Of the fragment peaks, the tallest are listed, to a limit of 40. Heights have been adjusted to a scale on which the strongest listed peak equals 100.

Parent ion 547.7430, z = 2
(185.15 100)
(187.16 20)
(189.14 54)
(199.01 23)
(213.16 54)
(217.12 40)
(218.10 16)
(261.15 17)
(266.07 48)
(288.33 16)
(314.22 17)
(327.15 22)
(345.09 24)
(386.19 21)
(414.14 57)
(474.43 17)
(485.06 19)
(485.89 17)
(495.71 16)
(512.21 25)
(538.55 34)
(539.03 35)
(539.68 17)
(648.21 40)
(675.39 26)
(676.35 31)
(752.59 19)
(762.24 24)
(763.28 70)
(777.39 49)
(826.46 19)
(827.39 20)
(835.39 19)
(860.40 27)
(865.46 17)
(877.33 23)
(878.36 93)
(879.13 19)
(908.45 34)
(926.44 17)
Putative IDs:
  LVNSATENC(+57.02)S (95%)
Modified residues: carbamidomethylation on C9 | Formula: C42H71N13O19S | Monoisotopic mass: 1093.4710 Da | Intensity explained: 28% | Protein match: Deubiquitinase OTUD6B (Otud6b, Q8K2H2) | Residues: 285-294 | Taxon: Mus musculus | Measured neutral mass: 1093.471 Da | Order not fixed by the main ion series: L1-V2, T6-N8, C9-S10
Annotated peaks:
185.15	a2
213.16	b2
266.07	y2
327.15	b3
386.19	a4
414.14	b4
485.06	b5
539.03	p-H2O(2+)

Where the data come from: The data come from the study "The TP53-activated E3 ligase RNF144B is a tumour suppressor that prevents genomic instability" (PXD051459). Species sampled: Mus musculus. The study asks which proteins the TP53 target E3 ubiquitin ligase RNF144B controls during suppression of transformation. Oncogene-expressing (E1A and HRas G12V) mouse embryonic fibroblasts carrying a control shRNA against Renilla luciferase or an shRNA against Rnf144b were compared by label-free steady-state proteomics in three biological replicates each. Sample details: material: oncogene-expressing (E1A, HRas G12V) mouse embryonic fibroblasts; genotype: control shRNA (Renilla); medium: DMEM with 10% FBS. Enzymatic digestion was performed using trypsin. Note that the data were acquired on Orbitrap Eclipse with HCD fragmentation. Fragments were measured at unit resolution, so match them within 0.5 m/z.